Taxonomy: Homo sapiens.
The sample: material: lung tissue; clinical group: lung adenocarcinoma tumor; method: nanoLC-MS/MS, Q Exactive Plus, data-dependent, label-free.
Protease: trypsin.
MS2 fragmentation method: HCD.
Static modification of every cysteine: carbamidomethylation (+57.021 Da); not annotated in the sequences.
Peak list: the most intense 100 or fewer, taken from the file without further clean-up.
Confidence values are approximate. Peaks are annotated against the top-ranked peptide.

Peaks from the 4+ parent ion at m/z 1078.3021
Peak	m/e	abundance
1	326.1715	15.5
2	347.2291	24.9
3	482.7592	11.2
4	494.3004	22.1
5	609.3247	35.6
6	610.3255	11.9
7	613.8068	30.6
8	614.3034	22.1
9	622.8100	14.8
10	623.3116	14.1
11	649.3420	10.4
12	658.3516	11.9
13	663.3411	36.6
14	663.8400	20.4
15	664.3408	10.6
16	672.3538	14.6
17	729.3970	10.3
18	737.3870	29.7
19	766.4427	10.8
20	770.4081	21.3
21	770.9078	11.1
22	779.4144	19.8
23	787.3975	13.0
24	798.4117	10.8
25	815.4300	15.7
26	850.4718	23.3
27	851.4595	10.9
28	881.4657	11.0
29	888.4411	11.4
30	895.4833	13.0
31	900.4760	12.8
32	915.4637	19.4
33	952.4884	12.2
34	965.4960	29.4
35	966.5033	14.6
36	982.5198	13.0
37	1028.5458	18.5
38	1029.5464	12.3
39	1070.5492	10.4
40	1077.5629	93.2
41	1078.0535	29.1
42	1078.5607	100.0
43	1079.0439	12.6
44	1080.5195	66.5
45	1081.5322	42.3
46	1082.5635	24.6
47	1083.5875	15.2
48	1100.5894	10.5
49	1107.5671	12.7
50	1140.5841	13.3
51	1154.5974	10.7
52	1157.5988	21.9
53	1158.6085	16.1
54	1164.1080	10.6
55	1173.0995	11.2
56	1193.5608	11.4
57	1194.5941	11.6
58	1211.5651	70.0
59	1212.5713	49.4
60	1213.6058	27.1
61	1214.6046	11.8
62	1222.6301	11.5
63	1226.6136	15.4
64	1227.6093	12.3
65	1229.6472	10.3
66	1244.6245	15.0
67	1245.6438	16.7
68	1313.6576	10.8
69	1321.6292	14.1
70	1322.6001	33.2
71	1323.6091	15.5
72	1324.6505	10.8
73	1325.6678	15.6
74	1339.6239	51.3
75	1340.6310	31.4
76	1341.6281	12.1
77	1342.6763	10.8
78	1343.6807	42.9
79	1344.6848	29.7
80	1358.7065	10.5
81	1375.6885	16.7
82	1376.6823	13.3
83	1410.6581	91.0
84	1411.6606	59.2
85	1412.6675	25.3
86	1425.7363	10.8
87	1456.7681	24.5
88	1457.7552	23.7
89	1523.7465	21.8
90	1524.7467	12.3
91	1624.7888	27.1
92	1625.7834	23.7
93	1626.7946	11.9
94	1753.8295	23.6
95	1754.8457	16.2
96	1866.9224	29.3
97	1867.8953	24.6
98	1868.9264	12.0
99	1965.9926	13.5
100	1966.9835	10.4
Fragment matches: 347.2291 = y3, 494.3004 = y4, 609.3247 = y5, 737.3870 = y6, 850.4718 = y7, 965.4960 = y8, 1080.5195 = y9, 1211.5651 = y10, 1339.6239 = y11, 1410.6581 = y12, 1523.7465 = y13, 1624.7888 = y14, 1753.8295 = y15, 1866.9224 = y16, 1965.9926 = y17, 1154.5974 = y20²⁺, 787.3975 = b7, 915.4637 = b8, 1028.5458 = b9, 1157.5988 = b10, 1244.6245 = b11, 622.8100 = b11²⁺, 1343.6807 = b12, 672.3538 = b12²⁺, 1456.7681 = b13, 779.4144 = b14²⁺, 1193.5608 = y10-H2O, 1321.6292 = y11-H2O, 1322.6001 = y11-NH3, 1226.6136 = b11-H2O, 613.8068 = b11-H2O²⁺, 1325.6678 = b12-H2O, 663.3411 = b12-H2O²⁺, 770.4081 = b14-H2O²⁺, 1107.5671 = b21-NH3²⁺, 1164.1080 = b22-NH3²⁺, 1078.0535 = precursor⁴⁺, 610.3255 = y5 M+1, 614.3034 = b11-H2O²⁺ M+1, 623.3116 = b11²⁺ M+1, 663.8400 = b12-H2O²⁺ M+1, 664.3408 = b12-H2O²⁺ M+2, 770.9078 = b14-H2O²⁺ M+1, 966.5033 = y8 M+1, 1029.5464 = b9 M+1, 1081.5322 = y9 M+1, 1158.6085 = b10 M+1, 1212.5713 = y10 M+1, 1227.6093 = b11-H2O M+1, 1323.6091 = y11-NH3 M+1, 1340.6310 = y11 M+1, 1341.6281 = y11 M+2, 1344.6848 = b12 M+1, 1411.6606 = y12 M+1, 1412.6675 = y12 M+2, 1524.7467 = y13 M+1, 1625.7834 = y14 M+1, 1626.7946 = y14 M+2, 1754.8457 = y15 M+1, 1966.9835 = y17 M+1
ID: FDPAKLDQIESVITATSANTQLVLETLAQMDDLQDFLSK selected as M+1 - 80%; alternatively FDPAKLDQIESVITATSAN(deam)TQLVLETLAQMDDLQDFLSK - 10%
Deamidation and a 13C precursor both add about 1 Da.
Species: Homo sapiens
Precursor neutral mass: 4309.179 Da (M+1 peak)